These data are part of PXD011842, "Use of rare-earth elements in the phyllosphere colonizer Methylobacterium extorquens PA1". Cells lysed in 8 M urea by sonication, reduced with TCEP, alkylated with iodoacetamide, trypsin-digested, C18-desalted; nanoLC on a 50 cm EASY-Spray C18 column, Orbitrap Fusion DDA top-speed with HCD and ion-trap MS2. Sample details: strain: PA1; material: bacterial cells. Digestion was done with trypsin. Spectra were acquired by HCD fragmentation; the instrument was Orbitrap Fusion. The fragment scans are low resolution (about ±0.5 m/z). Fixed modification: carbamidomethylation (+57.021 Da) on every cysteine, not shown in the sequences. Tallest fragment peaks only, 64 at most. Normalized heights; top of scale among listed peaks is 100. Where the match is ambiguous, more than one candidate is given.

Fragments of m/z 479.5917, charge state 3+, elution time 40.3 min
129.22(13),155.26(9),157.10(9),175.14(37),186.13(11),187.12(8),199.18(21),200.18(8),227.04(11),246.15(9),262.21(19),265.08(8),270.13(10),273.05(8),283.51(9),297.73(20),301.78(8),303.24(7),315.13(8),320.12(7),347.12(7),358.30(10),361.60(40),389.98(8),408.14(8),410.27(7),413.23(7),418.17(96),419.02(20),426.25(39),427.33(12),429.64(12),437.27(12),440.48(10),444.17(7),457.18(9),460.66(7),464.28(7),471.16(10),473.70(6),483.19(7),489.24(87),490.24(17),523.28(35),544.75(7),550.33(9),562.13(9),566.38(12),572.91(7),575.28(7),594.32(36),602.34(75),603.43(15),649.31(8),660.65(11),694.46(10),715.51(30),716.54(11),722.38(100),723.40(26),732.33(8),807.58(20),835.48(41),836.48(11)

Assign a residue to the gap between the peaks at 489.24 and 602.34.
Taking the difference yields 113.10, in agreement with leucine or isoleucine (L/I), residue mass 113.08.

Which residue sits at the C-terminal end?
It is arginine (R).

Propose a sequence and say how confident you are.
1. RPGDPAQIIAGADR | very strong

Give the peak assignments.
a(1) 129.22
y(1)-H2O 157.10
y(1) 175.14
b(5)++ 262.21
b(6)++ 297.73
y(6)++ 301.78
y(7)++ 358.30
b(7)++ 361.60
b(4)-H2O 408.14
y(8)-H2O++ 413.23
y(4) or b(8)++ 418.17
b(4) 426.25
b(4) 13C 427.33
p-H2O+++ 473.70
y(5) 489.24
y(5) 13C 490.24
b(5) 523.28
b(6) 594.32
y(6) 602.34
y(6) 13C 603.43
y(7) 715.51
y(7) 13C 716.54
b(7) 722.38
b(7) 13C 723.40
b(8) 835.48
b(8) 13C 836.48

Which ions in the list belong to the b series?
b4, b5, b6, b7 and b8.

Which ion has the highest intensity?
m/z 722.38 = b(7); the first 7 residues (RPGDPAQ), charge 1+.